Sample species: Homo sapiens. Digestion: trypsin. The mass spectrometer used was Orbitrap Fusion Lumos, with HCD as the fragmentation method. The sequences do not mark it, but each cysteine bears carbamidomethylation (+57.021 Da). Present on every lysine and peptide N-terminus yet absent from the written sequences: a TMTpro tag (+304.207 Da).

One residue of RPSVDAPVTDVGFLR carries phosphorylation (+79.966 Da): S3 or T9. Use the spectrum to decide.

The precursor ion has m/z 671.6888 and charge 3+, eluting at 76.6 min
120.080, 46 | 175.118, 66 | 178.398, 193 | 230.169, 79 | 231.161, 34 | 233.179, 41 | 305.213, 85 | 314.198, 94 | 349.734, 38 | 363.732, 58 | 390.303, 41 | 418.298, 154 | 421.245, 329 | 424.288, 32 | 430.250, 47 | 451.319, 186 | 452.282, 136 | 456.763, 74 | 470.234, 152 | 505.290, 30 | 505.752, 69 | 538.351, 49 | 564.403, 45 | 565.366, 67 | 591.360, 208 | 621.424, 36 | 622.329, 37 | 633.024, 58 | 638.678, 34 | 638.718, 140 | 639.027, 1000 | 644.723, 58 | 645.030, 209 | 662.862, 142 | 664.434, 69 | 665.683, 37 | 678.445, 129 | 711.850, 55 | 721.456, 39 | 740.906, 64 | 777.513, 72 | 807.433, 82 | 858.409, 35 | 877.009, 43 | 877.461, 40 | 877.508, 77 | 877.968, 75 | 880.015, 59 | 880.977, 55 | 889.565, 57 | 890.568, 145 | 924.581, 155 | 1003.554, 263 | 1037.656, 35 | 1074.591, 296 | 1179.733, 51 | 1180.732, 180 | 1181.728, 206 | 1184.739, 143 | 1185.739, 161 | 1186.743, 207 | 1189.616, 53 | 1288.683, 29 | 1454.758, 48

The position is S3, as in RPS(ph)VDAPVTDVGFLR. S3, not T9, is consistent with b5++ at 470.234, y9 at 1003.554 and y10 at 1074.591.

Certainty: confident
Annotated peaks: 639.03: precursor-H3PO4+++, 421.25: b5-H3PO4++, 1074.59: y10, 1003.55: y9, 591.36: y5, 470.23: b5++, 662.86: b10-H3PO4++, 314.20: b3-H3PO4++, 305.21: intact tag, 807.43: y7, 456.76: b6-H3PO4++, 505.75: b6++, 175.12: y1, 740.91: b12-H3PO4++, 363.73: b4-H3PO4++, 711.85: b10++, 1189.62: y11, 1454.76: y14-H3PO4, 120.08: imm. F, 665.68: precursor-H2O+++, 231.16: b1++, 505.29: b7-H3PO4++, 1288.68: y12